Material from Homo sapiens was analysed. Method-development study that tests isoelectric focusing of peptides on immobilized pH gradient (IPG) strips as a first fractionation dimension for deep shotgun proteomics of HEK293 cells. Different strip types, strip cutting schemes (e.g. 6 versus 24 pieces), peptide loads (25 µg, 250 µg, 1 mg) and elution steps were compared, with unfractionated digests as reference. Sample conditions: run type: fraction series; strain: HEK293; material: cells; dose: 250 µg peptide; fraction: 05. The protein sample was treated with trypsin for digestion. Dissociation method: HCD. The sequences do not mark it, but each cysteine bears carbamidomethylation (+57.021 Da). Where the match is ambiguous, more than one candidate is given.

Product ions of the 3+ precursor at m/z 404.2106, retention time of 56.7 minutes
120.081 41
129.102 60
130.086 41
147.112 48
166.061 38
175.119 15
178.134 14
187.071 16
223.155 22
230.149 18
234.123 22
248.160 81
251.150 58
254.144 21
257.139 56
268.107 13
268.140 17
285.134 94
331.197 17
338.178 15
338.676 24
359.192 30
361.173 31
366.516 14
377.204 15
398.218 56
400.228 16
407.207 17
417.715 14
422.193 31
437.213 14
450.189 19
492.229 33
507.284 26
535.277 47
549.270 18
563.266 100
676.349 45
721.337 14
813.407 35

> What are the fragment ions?
563.266 y5, 285.134 int HF, 248.160 y2, 129.102 y1-H2O, 251.150 b2, 398.218 b3, 257.139 int HF-CO, 147.112 y1, 535.277 b4, 676.349 y6, 130.086 y1-NH3, 120.081 imm(F), 813.407 y7, 492.229 y4, 422.193 int HFH, 359.192 y3-H2O, 507.284 a4, 338.676 y6^2, 223.155 a2, 230.149 y2-H2O, 549.270 y9^2, 268.140 b4^2, 407.207 y7^2, 187.071 int AD, 377.204 y3, 366.516 y9^3, 417.715 b7^2, 437.213 int HIAD

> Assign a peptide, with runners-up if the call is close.
IHFHIADETK
Estimated probability: 0.99